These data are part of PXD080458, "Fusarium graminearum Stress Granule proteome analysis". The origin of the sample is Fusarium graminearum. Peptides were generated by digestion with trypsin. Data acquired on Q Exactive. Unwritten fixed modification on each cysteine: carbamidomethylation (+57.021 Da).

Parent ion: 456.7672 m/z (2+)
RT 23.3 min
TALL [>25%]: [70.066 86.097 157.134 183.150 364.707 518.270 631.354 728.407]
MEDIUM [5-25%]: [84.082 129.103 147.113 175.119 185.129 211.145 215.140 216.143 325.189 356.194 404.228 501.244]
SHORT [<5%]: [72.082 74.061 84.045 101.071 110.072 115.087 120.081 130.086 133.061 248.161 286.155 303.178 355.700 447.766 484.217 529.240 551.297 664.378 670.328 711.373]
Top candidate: AIPLNTQR (99%)
Modified residues: none; Formula: C39H69N13O12; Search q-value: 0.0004; From protein: CN hydrolase domain-containing protein (FUG_LOCUS35042, A0A2H3FJA6); Organism: Gibberella zeae; Observed mass: 911.520 Da
Assignments: {"immonium P": 70.066, "immonium T": 74.061, "immonium Q-NH3": 84.045, "immonium L/I": 86.097, "immonium Q": 101.071, "a2": 157.134, "y1": 175.119, "IP-CO internal": 183.150, "b2": 185.129, "IP internal": 211.145, "y2-NH3": 286.155, "y2": 303.178, "PLN internal": 325.189, "y6-H2O++": 355.700, "y6-NH3++": 356.194, "y6++": 364.707, "y3": 404.228, "prec-H2O++": 447.766, "y4-NH3": 501.244, "y4": 518.270, "y5": 631.354, "y6-NH3": 711.373, "y6": 728.407}